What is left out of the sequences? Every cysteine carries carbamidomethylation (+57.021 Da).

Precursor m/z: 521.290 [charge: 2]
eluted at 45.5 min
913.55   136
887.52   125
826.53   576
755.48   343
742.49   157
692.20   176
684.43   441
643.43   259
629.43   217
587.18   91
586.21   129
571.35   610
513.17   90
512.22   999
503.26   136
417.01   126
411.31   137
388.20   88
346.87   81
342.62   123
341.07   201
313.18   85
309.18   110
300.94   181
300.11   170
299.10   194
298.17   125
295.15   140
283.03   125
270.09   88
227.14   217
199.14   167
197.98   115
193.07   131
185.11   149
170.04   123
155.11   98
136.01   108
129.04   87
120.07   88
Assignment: QSAALCLLR(+10) (confident, 99%)
Mods: a heavy SILAC label on R9; Calculated monoisotopic mass: 1040.5676 Da; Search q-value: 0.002; Order not fixed by the main ion series: none
Peak labels: y1 at 185.11; b2-NH3 at 199.14; b3-NH3 at 270.09; y2 at 298.17; b4-NH3 at 341.07; y3 at 411.31; parent-H2O++ at 512.22; y4 at 571.35; y5 at 684.43; y6 at 755.48; y7 at 826.53; y8 at 913.55

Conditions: Source species: Homo sapiens. Sample details: strain: HEK293 Flp-In T-REx; material: whole cell lysate; medium: SILAC DMEM high glucose with 10% dialyzed FBS; time: 72 h after siRNA transfection; silac mix: TRABD siRNA versus non-targeting siRNA. Cleaved with trypsin. Instrument used: Orbitrap Ascend. Fragmentation used: HCD. MS2 resolution: low (0.5 m/z tolerance).